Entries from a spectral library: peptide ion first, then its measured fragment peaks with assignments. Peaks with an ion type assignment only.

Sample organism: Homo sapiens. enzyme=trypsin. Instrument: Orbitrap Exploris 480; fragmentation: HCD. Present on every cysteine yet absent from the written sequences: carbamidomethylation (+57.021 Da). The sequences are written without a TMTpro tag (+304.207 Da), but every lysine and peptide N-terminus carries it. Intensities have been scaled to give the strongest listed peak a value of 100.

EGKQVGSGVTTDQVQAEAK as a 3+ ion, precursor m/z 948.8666
305.214	37	whole tag
434.255	27	b1
451.319	67	y1
522.356	73	y2
526.323	26	b4²⁺
575.856	23	b5²⁺
651.398	50	y3
676.394	33	b8²⁺
722.435	82	y4
725.928	49	b9²⁺
776.453	27	b10²⁺
833.469	23	y5-NH3
850.494	72	y5
884.488	100	b12²⁺
932.533	16	y6-NH3
998.052	29	b14²⁺
1062.079	26	b15²⁺
1077.622	26	y7
1150.703	17	b5
1394.738	18	y10
How sure: 0.99

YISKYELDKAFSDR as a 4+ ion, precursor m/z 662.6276
112.087	9	immonium R-NH3
120.080	49	immonium F
136.075	47	immonium Y
158.092	9	y1-NH3
175.119	100	y1
305.214	56	whole tag
440.282	21	a1
468.277	16	b1
514.296	45	y6²⁺
571.808	15	y7²⁺
581.361	12	b2
595.284	10	y5
628.354	9	y8²⁺
696.904	17	b6²⁺
810.958	18	b8²⁺
825.132	15	b13³⁺
1027.584	22	y6
1142.613	12	y7
How sure: 0.99

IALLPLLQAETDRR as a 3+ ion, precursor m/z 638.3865
166.113	81	y2²⁺
175.119	43	y1
183.149	18	internal LP-CO
211.144	23	internal LP
274.151	9	y4²⁺
305.214	7	whole tag
313.209	7	y2-H2O
314.193	8	y2-NH3
324.228	7	internal LLP
331.219	42	y2
390.303	8	a1
418.297	19	b1
489.334	39	b2
494.760	6	y8²⁺
599.829	28	y10²⁺
602.418	83	b3
656.370	8	y11²⁺
712.915	7	y12²⁺
715.502	100	b4
729.360	8	y6-H2O
730.345	12	y6-NH3
747.372	8	y6
748.430	10	y13²⁺
857.420	8	y7-H2O
858.405	13	y7-NH3
875.432	8	y7
925.639	15	b6
970.502	6	y8-H2O
971.492	10	y8-NH3
988.516	8	y8
1180.640	17	y10-H2O
1181.627	36	y10-NH3
1198.653	23	y10
1294.712	7	y11-NH3
How sure: 0.99